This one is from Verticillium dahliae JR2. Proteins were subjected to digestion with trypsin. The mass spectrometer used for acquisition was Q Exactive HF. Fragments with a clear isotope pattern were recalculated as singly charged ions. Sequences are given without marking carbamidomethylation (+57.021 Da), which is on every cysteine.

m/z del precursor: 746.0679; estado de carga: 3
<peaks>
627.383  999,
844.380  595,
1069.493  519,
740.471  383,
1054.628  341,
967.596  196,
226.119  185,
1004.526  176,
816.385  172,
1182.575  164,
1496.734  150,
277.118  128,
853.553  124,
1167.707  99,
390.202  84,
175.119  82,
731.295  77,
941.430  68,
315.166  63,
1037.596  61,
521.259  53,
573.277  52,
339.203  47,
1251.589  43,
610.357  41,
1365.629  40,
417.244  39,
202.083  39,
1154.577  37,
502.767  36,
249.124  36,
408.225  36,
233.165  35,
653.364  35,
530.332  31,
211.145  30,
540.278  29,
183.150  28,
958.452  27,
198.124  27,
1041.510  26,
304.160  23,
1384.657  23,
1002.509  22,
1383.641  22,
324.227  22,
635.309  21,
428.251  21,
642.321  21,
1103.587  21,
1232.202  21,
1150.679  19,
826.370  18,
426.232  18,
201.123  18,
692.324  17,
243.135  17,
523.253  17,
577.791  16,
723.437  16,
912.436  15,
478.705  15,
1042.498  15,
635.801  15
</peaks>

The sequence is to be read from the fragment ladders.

Precursor record: m/z 746.0679 | charge 3+ | neutral mass 2235.182 Da.

From the C-terminus, the y series, with water plus one proton (19.018) as its origin:
y1 175.119: +156.101 = R
y2 304.160: +129.041 = E
y3 417.244: +113.084 = L/I
y4 530.332: +113.088 = L/I
y5 627.383: +97.051 = P
y6 740.471: +113.088 = L/I
y7 853.553: +113.082 = L/I
y8 967.596: +114.043 = N
y9 1054.628: +87.032 = S
y10 1167.707: +113.079 = L/I
From: last y ion; to: whole peptide (MH+); difference: 1068.48 = a gap, left open

Stepping through the b ions from the N-terminus, beginning from a proton (1.007):
b(n) 731.295: +730.288 = a gap, left open
b(n) 844.380: +113.085 = L/I
b(n) 941.430: +97.050 = P
b(n) 1069.493: +128.063 = Q
b(n) 1182.575: +113.082 = L/I
b(n) 1383.641: +201.066 = a gap (could be N + S, in either order)
b(n) 1496.734: +113.093 = L/I

That gives [730.288 Da]LPQLSNLLPLLER; these steps do not settle the rest. Each L may be isoleucine.

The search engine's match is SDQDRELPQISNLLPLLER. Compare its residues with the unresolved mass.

SDQDRE accounts for the 730.288 gap (calc. 730.288).
The peptide's calculated mass is 2235.186 Da.

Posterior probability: 99%
Marked peaks: 175.119 [y1]; 304.160 [y2]; 417.244 [y3]; 530.332 [y4]; 627.383 [y5]; 740.471 [y6]; 853.553 [y7]; 967.596 [y8]; 1054.628 [y9]; 1167.707 [y10]; 731.295 [b6]; 844.380 [b7]; 941.430 [b8]; 1069.493 [b9]; 1182.575 [b10]; 635.309 [b11^2+]; 1383.641 [b12]; 692.324 [b12^2+]; 1496.734 [b13]; 610.357 [y5-NH3]; 723.437 [y6-NH3]; 1037.596 [y9-NH3]; 1150.679 [y10-NH3]; 826.370 [b7-H2O]; 1251.589 [b11-H2O]; 1365.629 [b12-H2O]; 816.385 [a7]; 1154.577 [a10]; 183.150 [int(LP-CO)]; 198.124 [int(PQ-CO)]; 201.123 [int(IS)]; 202.083 [int(SN)]; 211.145 [int(LP)]; 226.119 [int(PQ)]; 243.135 [int(EL)]; 315.166 [int(ISN)]; 324.227 [int(LLP)]; 339.203 [int(LPQ)]; 426.232 [int(PQIS)]; 428.251 [int(ISNL)]; 540.278 [int(PQISN)]; 653.364 [int(PQISNL)]